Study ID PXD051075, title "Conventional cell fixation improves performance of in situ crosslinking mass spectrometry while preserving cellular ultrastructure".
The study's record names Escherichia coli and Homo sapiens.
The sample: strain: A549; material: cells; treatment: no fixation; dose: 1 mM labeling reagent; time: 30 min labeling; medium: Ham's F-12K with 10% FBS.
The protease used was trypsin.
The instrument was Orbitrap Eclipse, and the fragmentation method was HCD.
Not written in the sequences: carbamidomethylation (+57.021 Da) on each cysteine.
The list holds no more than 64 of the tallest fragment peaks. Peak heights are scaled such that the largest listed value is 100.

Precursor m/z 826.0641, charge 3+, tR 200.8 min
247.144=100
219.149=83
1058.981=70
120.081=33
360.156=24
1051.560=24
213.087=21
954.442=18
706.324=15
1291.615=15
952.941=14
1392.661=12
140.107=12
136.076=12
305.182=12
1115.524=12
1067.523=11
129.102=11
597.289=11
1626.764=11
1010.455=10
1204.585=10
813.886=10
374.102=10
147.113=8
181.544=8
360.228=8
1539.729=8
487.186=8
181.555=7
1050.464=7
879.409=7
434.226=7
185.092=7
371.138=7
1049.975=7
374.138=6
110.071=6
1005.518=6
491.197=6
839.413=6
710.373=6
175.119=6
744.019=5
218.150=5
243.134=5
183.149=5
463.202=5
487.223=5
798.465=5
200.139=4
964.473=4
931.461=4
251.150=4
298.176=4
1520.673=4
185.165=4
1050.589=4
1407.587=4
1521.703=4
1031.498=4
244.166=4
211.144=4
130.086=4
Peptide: FVIPDFMSFTSHIDELYESAK
Estimated probability: 0.99
Formula: C115H166N24O35S | Theoretical neutral mass: 2475.1668 Da | Intensity explained: 81% | Bonds covered: 19 of 20 | From protein: Glutaminase kidney isoform, mitochondrial (GLS, O94925) | Protein positions: 219-239 | Measured neutral mass: 2475.170 Da | Order not shown by the fragments: F1-V2
Fragment annotation: 147.113 -> y1; 218.150 -> y2; 305.182 -> y3; 434.226 -> y4; 597.289 -> y5; 710.373 -> y6; 839.413 -> y7; 954.442 -> y8; 1067.523 -> y9; 1204.585 -> y10; 1291.615 -> y11; 1392.661 -> y12; 1539.729 -> y13; 1626.764 -> y14; 813.886 -> y14^2; 879.409 -> y15^2; 952.941 -> y16^2; 1010.455 -> y17^2; 1058.981 -> y18^2; 706.324 -> y18^3; 1115.524 -> y19^2; 744.019 -> y19^3; 247.144 -> b2; 360.228 -> b3; 129.102 -> y1-H2O; 130.086 -> y1-NH3; 200.139 -> y2-H2O; 1049.975 -> y18-H2O^2; 1050.464 -> y18-NH3^2; 219.149 -> a2; 183.149 -> internal IP-CO; 185.092 -> internal PD-CO; 211.144 -> internal IP; 213.087 -> internal PD; 243.134 -> internal EL; 251.150 -> internal HI; 360.156 -> internal PDF; 491.197 -> internal PDFM; 110.071 -> imm. H; 120.081 -> imm. F; 136.076 -> imm. Y